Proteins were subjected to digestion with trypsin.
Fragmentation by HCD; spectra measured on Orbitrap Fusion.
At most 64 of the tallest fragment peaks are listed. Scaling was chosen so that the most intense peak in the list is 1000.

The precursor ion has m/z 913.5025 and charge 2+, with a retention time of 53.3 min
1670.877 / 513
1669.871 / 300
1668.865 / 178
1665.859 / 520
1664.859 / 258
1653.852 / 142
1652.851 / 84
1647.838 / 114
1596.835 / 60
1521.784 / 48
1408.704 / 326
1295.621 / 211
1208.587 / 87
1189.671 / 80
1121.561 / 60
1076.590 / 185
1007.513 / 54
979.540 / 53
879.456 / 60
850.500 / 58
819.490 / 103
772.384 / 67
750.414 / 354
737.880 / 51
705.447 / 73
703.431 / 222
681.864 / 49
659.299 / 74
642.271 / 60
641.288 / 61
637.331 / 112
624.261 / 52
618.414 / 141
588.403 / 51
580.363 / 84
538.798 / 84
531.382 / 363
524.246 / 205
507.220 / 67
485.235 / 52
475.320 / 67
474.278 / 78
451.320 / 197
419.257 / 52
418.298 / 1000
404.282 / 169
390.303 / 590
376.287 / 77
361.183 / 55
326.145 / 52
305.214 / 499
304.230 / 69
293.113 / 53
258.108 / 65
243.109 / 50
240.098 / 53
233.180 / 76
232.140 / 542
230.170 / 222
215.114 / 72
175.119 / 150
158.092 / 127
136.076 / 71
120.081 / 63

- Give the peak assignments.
  136.076 -> immonium Y; 158.092 -> y1-NH3; 175.119 -> y1; 215.114 -> y2-NH3; 232.140 -> y2; 240.098 -> int QE-H2O; 243.109 -> int NQ; 258.108 -> int QE; 293.113 -> int YE; 305.214 -> cleaved tag; 361.183 -> y3; 390.303 -> a1; 418.298 -> b1; 485.235 -> int NQEL; 507.220 -> y4-NH3; 524.246 -> y4; 531.382 -> b2; 618.414 -> b3; 637.331 -> y5; 705.447 -> b4; 750.414 -> y6; 819.490 -> b5; 879.456 -> y7; 1007.513 -> y8; 1076.590 -> b7; 1121.561 -> y9; 1189.671 -> b8; 1208.587 -> y10; 1295.621 -> y11; 1408.704 -> y12

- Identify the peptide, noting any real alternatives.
  [TMTpro]-IISSNQELIYEGR
Confidence: 99%

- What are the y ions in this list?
  y1, y2, y3, y4, y5, y6, y7, y8, y9, y10, y11 and y12.

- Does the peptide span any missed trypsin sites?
  Count: 0.

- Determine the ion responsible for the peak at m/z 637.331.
  m/z 637.331: y5, the last 5 residues (IYEGR), charge 1+.